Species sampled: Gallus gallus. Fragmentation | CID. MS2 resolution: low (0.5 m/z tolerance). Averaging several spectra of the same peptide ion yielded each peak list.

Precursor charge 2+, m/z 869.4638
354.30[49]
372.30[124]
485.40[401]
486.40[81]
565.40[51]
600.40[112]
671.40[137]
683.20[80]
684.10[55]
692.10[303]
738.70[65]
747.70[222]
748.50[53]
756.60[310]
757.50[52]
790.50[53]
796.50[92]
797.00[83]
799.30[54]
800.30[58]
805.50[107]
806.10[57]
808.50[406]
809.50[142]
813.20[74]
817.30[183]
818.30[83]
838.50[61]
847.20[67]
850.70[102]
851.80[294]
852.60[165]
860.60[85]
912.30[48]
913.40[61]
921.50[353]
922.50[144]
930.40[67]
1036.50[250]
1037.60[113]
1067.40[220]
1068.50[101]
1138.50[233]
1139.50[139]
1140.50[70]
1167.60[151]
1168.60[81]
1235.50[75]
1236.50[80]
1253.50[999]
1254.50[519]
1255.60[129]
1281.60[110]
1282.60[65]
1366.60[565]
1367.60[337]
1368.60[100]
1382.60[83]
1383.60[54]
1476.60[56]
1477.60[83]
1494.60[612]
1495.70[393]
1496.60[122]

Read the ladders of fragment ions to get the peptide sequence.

Precursor: m/z 869.4638; charge: 2+; neutral mass: 1736.913 Da.

y series from the C-terminal end, starting value H2O + H+ (19.018):
y ion 372.30: +353.28 = an unresolved gap
y ion 485.40: +113.10 = L/I
y ion 600.40: +115.00 = D
y ion 671.40: +71.00 = A
y ion 808.50: +137.10 = H
y ion 921.50: +113.00 = L/I
y ion 1036.50: +115.00 = D
y ion 1167.60: +131.10 = M
y ion 1281.60: +114.00 = N
y ion 1382.60: +101.00 = T
Last y ion to MH+: 355.32 = an unresolved gap

b ions: N-terminus first, starting mass one proton (1.007):
b ion 817.30: +816.29 = an unresolved gap
b ion 930.40: +113.10 = L/I
b ion 1067.40: +137.00 = H
b ion 1138.50: +71.10 = A
b ion 1253.50: +115.00 = D
b ion 1366.60: +113.10 = L/I
b ion 1494.60: +128.00 = K/Q
What is left from the last b ion to MH+ less water: 225.31 = maybe K/Q + P; order not shown

These singly charged ions give only part of the sequence: [355.32 Da]TNMDLHADL(K/Q)[225.31 Da]. L = Leu or Ile.

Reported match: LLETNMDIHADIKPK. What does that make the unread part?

LLE accounts for the 355.32 gap (calc. 355.211).
PK accounts for the 225.31 gap (calc. 225.148).
The peptide's calculated mass is 1736.913 Da.

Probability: 0.99
Labelled peaks: 354.30 y3-H2O; 372.30 y3; 485.40 y4; 486.40 y4 isotope; 600.40 y5; 671.40 y6; 692.10 y12^2; 756.60 y13^2; 790.50 y7-H2O; 796.50 b14^2; 799.30 b7-H2O; 800.30 b7-NH3; 808.50 y7; 809.50 y7 isotope; 817.30 b7; 818.30 b7 isotope; 860.60 precursor-H2O^2; 912.30 b8-H2O; 913.40 b8-NH3; 921.50 y8; 922.50 y8 isotope; 930.40 b8; 1036.50 y9; 1037.60 y9 isotope; 1067.40 b9; 1068.50 b9 isotope; 1138.50 b10; 1139.50 b10 isotope; 1167.60 y10; 1168.60 y10 isotope; 1235.50 b11-H2O; 1236.50 b11-NH3; 1253.50 b11; 1254.50 b11 isotope; 1281.60 y11; 1282.60 y11 isotope; 1366.60 b12; 1367.60 b12 isotope; 1382.60 y12; 1383.60 y12 isotope; 1476.60 b13-H2O; 1477.60 b13-NH3; 1494.60 b13; 1495.70 b13 isotope